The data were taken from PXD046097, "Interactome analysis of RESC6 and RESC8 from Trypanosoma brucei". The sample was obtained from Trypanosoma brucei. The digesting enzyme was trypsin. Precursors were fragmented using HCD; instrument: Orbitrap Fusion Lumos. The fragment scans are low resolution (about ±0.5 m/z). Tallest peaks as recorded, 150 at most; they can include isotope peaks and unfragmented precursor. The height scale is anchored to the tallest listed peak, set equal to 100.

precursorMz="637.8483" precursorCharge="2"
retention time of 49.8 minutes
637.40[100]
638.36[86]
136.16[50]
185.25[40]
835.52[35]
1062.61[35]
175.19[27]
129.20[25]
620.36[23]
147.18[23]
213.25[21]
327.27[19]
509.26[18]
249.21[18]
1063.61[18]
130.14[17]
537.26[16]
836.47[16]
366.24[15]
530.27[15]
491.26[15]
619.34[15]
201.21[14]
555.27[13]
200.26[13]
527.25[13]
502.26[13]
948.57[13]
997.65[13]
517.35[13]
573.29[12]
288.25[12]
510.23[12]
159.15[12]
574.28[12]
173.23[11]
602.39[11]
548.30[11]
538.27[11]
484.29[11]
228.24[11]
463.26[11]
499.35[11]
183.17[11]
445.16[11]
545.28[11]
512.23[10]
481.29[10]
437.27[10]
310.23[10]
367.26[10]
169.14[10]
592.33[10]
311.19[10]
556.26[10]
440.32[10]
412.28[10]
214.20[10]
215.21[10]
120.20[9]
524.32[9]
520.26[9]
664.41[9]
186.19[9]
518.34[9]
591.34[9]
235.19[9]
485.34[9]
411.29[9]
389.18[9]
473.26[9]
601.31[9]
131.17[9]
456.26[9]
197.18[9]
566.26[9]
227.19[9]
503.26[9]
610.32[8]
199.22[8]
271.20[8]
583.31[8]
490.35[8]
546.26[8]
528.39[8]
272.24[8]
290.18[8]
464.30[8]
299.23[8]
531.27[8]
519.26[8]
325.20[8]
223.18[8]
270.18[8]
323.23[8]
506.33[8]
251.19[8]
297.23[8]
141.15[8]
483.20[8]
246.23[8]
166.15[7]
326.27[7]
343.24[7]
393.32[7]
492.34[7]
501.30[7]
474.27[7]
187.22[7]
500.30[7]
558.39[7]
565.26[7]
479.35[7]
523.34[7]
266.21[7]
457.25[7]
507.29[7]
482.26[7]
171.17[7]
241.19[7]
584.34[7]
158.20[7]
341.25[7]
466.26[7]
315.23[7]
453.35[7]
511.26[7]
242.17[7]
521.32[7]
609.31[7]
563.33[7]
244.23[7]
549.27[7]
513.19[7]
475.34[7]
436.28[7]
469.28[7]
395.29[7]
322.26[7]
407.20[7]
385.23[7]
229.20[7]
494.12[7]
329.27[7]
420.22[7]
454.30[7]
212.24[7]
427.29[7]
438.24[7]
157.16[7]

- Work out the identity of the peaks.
  imm. F = 120.20; y1-H2O = 157.16; y1-NH3 = 158.20; y1 = 175.19; a2 = 185.25; b2 = 213.25; y2 = 290.18; a3 = 299.23; b3-NH3 = 310.23; b3 = 327.27; y3 = 389.18; b4 = 440.32; b5-H2O = 479.35; y4-H2O = 499.35; y4 = 517.35; y5 = 664.41; y7 = 835.52; y7 M+1 = 836.47; y8 = 948.57; y9 = 1062.61; y9 M+1 = 1063.61

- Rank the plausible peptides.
  IVNLGNFQVDR, 0.99

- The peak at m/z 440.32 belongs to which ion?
  The ion observed at m/z 440.32 is b4. It represents the first 4 residues (IVNL), charge 1+.